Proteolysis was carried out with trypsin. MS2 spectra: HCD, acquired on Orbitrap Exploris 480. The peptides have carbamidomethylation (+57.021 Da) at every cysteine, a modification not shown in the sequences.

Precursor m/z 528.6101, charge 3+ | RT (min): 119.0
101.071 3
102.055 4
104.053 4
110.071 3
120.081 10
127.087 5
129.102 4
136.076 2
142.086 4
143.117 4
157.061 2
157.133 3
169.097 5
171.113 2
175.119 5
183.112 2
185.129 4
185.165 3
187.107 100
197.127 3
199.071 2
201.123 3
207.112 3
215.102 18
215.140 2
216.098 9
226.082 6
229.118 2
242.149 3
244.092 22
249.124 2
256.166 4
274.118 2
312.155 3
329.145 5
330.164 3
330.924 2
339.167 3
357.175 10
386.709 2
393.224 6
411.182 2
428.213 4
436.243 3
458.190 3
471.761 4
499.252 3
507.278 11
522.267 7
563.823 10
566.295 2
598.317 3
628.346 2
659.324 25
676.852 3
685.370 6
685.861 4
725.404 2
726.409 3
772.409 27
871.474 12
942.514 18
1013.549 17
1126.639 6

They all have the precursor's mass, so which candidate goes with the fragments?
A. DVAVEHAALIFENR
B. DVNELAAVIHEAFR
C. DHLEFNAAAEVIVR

DVNELAAVIHEAFR, option B.

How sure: 0.99
Fragment ions:
102.06	immonium E
110.07	immonium H
120.08	immonium F
143.12	AV-CO internal
157.13	LA-CO internal
171.11	AV internal
175.12	y1
185.13	LA internal
187.11	a2
215.10	b2
216.10	NE-CO internal
226.08	NE-H2O internal
242.15	AAV internal
244.09	NE internal
256.17	LAA internal
329.15	b3
330.16	y5++
339.17	NEL-H2O internal
357.18	NEL internal
386.71	y6++
393.22	y3
428.21	NELA internal
436.24	y7++
458.19	b4
471.76	y8++
507.28	y9++
522.27	y4
563.82	y10++
628.35	y11++
659.32	y5
676.85	y12-NH3++
685.37	y12++
772.41	y6
871.47	y7
942.51	y8
1013.55	y9
1126.64	y10